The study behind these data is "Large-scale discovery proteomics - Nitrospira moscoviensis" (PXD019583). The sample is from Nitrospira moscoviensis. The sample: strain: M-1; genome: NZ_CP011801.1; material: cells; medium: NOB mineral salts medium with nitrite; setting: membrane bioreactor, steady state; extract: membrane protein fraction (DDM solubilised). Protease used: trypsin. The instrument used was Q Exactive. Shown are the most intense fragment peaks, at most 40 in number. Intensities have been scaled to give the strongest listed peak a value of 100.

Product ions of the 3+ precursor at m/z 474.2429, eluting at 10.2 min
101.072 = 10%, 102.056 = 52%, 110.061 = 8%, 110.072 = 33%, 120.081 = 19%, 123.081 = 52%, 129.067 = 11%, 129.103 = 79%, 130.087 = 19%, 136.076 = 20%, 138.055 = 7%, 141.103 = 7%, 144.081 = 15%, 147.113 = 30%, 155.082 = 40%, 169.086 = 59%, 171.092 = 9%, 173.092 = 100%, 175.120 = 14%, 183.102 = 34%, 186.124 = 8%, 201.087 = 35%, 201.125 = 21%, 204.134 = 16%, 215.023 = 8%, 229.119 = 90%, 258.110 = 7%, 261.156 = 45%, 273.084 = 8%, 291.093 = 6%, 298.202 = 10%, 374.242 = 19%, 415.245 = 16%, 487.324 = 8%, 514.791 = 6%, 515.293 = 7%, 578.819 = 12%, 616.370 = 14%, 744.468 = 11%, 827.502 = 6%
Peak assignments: y1 (147.113), y2 (204.134), y3 (261.156), y4 (374.242), y5 (487.324), y6 (616.370), y7 (744.468), b2 (201.087), b3 (258.110), y1-H2O (129.103), y1-NH3 (130.087), y2-H2O (186.124), y8-CH4SO (827.502), a2 (173.092), immonium E (102.056)
ID: AEGASNM(ox)KELLGGK, very strong
Mods: oxidation on M7
Formula: C58H101N17O22S
Monoisotopic mass: 1419.7028 Da
Error: +2.9 ppm
Backbone bonds with an ion: 9 of 13
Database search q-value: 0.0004
Organism: Nitrospira moscoviensis